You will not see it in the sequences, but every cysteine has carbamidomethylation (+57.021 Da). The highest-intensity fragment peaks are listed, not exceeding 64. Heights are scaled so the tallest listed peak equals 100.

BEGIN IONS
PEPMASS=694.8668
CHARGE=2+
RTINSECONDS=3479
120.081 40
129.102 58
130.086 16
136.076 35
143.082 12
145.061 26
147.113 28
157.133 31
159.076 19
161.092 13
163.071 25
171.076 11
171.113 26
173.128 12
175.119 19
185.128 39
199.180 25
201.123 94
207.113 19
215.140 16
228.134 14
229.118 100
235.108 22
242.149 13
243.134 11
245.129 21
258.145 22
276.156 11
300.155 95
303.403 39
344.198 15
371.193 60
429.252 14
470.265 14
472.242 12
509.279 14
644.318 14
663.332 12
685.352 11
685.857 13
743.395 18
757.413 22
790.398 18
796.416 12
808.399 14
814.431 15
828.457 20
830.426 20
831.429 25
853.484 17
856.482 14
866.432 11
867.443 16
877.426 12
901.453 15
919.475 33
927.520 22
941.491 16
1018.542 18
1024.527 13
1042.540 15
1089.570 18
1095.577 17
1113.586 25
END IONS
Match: DLAAVEDKVTALGS (confidence 0.99)
Formula: C59H101N15O23; Monoisotopic mass: 1387.7195 Da; Intensity explained: 49%; Bond coverage: 8 of 13; From protein: Spectrin alpha chain, non-erythrocytic 1 (Sptan1, A0A2B4S4N9); Taxon: Stylophora pistillata; Observed mass: 1387.719 Da; Specificity: one end was not made by the enzyme; Order taken from the database: D1-L2, E6-V9, G13-S14
Peak assignments:
143.082: int. AA
145.061: y2-H2O
157.133: int. LA-CO
163.071: y2
171.113: int. AV
185.128: int. LA
201.123: a2
229.118: b2
242.149: int. AAV
258.145: y3-H2O
276.156: y3
300.155: b3
371.193: b4
470.265: b5
472.242: int. VEDK
685.857: precursor-H2O++
919.475: y9
941.491: b9
1018.542: y10
1024.527: b10-H2O
1042.540: b10
1089.570: y11
1095.577: b11-H2O
1113.586: b11

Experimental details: The proteins underwent trypsin digestion. Fragment ions were generated by HCD.